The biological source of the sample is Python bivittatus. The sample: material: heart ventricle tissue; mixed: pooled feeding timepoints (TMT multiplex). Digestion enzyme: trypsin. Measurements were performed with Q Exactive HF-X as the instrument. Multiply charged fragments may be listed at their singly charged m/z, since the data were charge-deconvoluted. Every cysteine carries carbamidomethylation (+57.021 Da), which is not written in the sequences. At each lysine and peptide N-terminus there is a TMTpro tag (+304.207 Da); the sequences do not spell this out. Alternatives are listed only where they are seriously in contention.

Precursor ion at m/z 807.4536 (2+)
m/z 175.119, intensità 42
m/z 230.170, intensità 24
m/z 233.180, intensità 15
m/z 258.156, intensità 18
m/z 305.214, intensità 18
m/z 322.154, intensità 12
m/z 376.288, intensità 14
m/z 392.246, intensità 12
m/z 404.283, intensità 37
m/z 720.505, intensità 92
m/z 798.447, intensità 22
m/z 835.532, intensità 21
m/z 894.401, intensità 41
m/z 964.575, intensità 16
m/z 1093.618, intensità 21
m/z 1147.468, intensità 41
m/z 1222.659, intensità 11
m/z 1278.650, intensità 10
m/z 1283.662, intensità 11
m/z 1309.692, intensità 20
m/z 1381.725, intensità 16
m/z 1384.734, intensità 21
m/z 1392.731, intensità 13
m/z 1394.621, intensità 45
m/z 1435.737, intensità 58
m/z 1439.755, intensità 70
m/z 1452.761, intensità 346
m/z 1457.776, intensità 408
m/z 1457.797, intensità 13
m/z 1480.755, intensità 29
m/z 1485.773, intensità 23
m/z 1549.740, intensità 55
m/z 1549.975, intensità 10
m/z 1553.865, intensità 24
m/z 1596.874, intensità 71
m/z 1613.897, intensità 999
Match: SEEEDKLR, fairly confident
PTMs: only the fixed ones | Elemental formula: C56[13C]14H118N14[15N]4O24 | Backbone bonds with an ion: 6 of 7 | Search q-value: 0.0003 | Organism: Python bivittatus | Order taken from the database: K6-L7
Ions assigned: 175.12 = y1 +R | 720.51 = y3 +KL | 835.53 = y4 +D | 964.58 = y5 +E | 1093.62 = y6 +E | 1222.66 = y7 +E | 392.25 = b1 +S | 894.40 = b5 | 798.45 = precursor-H2O++ | 1613.90 = precursor | 305.21 = tag ion